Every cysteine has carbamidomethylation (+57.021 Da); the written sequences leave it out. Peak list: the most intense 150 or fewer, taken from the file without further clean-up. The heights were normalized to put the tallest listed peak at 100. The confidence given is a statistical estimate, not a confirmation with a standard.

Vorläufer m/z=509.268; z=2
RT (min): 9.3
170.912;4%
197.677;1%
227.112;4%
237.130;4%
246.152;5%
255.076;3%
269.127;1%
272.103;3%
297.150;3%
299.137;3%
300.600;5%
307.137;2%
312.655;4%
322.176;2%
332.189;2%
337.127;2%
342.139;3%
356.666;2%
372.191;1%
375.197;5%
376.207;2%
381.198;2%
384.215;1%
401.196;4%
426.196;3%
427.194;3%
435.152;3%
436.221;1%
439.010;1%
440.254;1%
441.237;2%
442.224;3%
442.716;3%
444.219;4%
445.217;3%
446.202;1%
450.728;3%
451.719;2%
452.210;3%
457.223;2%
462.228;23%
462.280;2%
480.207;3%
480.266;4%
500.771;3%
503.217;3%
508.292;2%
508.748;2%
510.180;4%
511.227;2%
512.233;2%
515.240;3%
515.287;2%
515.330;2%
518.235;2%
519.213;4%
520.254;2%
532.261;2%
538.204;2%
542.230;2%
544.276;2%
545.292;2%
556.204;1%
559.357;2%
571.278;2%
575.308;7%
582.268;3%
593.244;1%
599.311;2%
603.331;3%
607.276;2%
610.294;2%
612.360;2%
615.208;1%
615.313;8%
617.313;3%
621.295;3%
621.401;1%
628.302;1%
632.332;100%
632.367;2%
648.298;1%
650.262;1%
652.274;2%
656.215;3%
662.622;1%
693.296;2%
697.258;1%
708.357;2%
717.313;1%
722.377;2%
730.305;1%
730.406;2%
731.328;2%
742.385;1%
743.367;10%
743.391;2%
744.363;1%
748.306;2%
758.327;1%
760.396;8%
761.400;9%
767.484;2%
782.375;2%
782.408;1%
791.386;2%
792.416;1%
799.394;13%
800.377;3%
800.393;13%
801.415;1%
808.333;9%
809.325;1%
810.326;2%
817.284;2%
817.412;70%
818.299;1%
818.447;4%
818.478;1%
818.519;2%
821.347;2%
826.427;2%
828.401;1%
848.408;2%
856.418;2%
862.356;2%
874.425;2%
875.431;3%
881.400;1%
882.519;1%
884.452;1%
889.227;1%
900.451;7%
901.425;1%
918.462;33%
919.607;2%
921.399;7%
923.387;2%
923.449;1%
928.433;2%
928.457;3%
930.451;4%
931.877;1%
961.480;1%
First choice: VTGQGLSEAR
Posterior probability: 0.99
Calculated monoisotopic mass: 1016.5251 Da | Share of listed intensity explained: 54% | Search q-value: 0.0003 | Stretches of unproven order: A9-R10
Peak identities:
246.152 → y2
372.191 → y7-NH3++
375.197 → y3
426.196 → b5-NH3
444.219 → y4-H2O
450.728 → y9-H2O++
462.228 → y4
575.308 → y5
615.313 → y6-NH3
632.332 → y6
742.385 → y7-H2O
743.367 → y7-NH3
760.396 → y7
799.394 → y8-H2O
800.377 → y8-NH3
800.393 → y8-H2O isotope
817.412 → y8
900.451 → y9-H2O
901.425 → y9-NH3
918.462 → y9

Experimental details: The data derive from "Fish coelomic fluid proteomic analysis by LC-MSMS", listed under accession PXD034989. Protease used: trypsin. Data acquired on timsTOF Pro.